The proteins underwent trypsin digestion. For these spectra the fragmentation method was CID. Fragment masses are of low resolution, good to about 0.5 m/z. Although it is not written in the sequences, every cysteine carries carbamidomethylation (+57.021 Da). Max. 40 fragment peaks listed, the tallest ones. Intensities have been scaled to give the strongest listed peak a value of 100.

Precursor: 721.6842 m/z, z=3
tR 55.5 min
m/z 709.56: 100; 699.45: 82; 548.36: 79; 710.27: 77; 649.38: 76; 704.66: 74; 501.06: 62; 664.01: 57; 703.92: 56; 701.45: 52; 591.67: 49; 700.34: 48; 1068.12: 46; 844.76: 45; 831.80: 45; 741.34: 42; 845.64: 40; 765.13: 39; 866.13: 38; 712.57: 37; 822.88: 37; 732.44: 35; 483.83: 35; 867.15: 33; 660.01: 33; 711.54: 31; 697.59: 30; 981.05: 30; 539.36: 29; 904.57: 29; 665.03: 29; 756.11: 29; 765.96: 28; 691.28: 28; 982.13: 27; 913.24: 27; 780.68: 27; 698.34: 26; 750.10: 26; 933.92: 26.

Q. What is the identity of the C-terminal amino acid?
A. The residue is arginine (R).

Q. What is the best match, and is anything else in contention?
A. IHYATIGPLESDTTYYYR, 99%

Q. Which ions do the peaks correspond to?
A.
548.36,b(10)^2
649.38,b(12)^2
704.66,y(11)^2
501.06,y(3)
664.01,y(4)
591.67,b(11)^2
1068.12,y(8)
831.80,b(15)^2
765.13,y(5)
866.13,y(6)
732.44,y(12)^2
483.83,b(9)^2
981.05,y(7)
539.36,b(10)-H2O^2
665.03,y(4) 13C
756.11,b(7)
913.24,b(16)^2
780.68,y(13)-NH3^2 or y(13)-H2O^2
750.10,b(14)^2

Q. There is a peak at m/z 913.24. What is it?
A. m/z 913.24 is assigned as b(16)^2, that is, the first 16 residues (IHYATIGPLESDTTYY), charge 2+.

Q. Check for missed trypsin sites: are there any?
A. Zero.

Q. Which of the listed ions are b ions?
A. b7, b9, b10, b11, b12, b14, b15 and b16.

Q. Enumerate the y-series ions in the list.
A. y3, y4, y5, y6, y7, y8, y11 and y12.